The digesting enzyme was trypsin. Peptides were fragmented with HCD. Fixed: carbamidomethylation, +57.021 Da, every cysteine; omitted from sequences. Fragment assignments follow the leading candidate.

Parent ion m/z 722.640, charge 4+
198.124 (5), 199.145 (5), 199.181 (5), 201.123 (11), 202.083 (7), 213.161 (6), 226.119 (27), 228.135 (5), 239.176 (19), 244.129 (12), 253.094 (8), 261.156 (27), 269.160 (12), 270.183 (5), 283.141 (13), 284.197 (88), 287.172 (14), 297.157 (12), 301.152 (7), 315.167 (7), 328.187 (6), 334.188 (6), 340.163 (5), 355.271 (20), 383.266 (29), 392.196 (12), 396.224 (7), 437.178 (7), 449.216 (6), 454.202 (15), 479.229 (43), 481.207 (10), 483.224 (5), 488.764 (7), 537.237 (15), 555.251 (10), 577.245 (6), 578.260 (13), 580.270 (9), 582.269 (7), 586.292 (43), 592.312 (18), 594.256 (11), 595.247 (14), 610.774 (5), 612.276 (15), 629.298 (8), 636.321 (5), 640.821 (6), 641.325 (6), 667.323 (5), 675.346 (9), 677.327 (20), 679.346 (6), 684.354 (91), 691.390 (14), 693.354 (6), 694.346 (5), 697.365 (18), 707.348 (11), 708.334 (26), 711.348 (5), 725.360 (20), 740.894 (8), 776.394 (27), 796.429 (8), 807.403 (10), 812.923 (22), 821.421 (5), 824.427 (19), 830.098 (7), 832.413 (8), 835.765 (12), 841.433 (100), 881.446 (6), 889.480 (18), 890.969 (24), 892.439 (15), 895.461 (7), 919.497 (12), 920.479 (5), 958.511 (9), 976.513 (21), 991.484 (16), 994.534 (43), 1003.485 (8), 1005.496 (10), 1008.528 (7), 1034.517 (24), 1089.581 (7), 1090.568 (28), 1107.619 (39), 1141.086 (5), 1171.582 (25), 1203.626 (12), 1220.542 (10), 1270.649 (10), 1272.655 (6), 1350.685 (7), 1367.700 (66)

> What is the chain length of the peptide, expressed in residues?
Peptide length = 29 residues.

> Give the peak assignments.
261.156 y2 +NK, 392.196 y3 +M, 479.229 y4 +S, 592.312 y5 +I, 919.497 y8 +EVV, 1034.517 y9 +D, 1171.582 y10 +H, 586.292 y10++, 1270.649 y11 +V, 1367.700 y12 +P, 684.354 y12++, 740.894 y13++ +I, 812.923 y15++ +GS, 841.433 y16++ +G, 890.969 y17++ +V, 835.765 y25+++, 284.197 b3 +LAV, 383.266 b4 +V, 994.534 b11, 1107.619 b12 +L, 244.129 y2-NH3, 1350.685 y12-NH3, 675.346 y12-H2O++, 920.479 b10-NH3, 976.513 b11-H2O, 355.271 a4, 198.124 internal-PQ-CO, 199.145 internal-VV, 201.123 internal-SI, 202.083 internal-GGS, 213.161 internal-LV, 226.119 internal-PQ, 253.094 internal-HD, 270.183 internal-AVV, 283.141 internal-PQG, 301.152 internal-VGGS, 315.167 internal-GGSI, 328.187 internal-EVV, 334.188 internal-PVH, 340.163 internal-PQGG, 449.216 internal-PVHD, 454.202 internal-PQGGN, 481.207 internal-VHDE, 555.251 internal-PQGGNT, 578.260 internal-PVHDE, 677.327 internal-PVHDEV

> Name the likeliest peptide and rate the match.
LAVVPQGGNTGLVGGSIPVHDEVVISMNK
Estimated probability: 0.99

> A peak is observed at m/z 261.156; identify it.
The ion at m/z 261.156 is y2, corresponding to the last 2 residues (NK), charge 1+.

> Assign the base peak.
m/z 841.433 is assigned as y16++, that is, the last 16 residues (GGSIPVHDEVVISMNK), charge 2+.

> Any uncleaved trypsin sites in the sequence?
Missed sites: 0.

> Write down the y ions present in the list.
y2, y3, y4, y5, y8, y9, y10, y11, y12, y13, y15, y16, y17 and y25.